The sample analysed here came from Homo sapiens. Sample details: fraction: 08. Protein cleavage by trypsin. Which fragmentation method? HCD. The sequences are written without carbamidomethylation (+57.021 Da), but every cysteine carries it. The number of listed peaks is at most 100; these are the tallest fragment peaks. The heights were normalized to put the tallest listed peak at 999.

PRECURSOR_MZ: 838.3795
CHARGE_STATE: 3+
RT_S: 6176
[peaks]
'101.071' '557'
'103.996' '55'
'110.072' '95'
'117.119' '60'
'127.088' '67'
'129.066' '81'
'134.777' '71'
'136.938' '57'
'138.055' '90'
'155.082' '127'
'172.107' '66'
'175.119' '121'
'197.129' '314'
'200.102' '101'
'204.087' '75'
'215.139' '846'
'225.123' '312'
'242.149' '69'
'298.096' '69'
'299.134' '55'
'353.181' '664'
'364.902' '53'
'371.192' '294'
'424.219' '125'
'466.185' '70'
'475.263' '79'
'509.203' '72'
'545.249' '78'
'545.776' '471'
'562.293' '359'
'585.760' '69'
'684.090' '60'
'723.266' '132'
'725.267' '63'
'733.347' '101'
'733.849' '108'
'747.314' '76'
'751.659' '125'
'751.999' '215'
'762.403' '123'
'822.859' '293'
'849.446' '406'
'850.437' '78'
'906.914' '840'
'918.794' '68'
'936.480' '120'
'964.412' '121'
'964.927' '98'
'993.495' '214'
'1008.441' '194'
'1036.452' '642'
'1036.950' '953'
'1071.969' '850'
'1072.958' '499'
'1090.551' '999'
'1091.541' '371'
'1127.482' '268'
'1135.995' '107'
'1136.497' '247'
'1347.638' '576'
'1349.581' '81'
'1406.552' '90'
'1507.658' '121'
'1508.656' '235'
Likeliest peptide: EIQAGSDPAHCPCPGSSSLSSAAAR
Posterior probability: 99%
Precursor error: +3.8 ppm
Bond coverage: 16 of 24
Organism: Homo sapiens
Observed mass: 2512.117 Da
Order not shown by the fragments: E1-I2, G5-S6, P8-A9, P12-C13, S18-L19, S21-A24
Peak labels:
175.119 → y1
475.263 → y5
562.293 → y6
762.403 → y8
849.446 → y9
936.480 → y10
993.495 → y11
1090.551 → y12
545.776 → y12²⁺
1347.638 → y14
1507.658 → y15
822.859 → y16²⁺
906.914 → y18²⁺
964.412 → y19²⁺
1036.452 → y21²⁺
1071.969 → y22²⁺
1135.995 → y23²⁺
371.192 → b3
1127.482 → y23-NH3²⁺
225.123 → b2-H2O
353.181 → b3-H2O
424.219 → b4-H2O
1406.552 → b13-NH3
215.139 → a2
127.088 → internal PG-CO
129.066 → internal AG
155.082 → internal PG
172.107 → internal QA-CO
200.102 → internal QA
242.149 → internal IQ
298.096 → internal HC
466.185 → internal PAHC
723.266 → internal PAHCPC
101.071 → immonium Q
110.072 → immonium H
1036.950 → y21²⁺ M+1
1136.497 → y23²⁺ M+1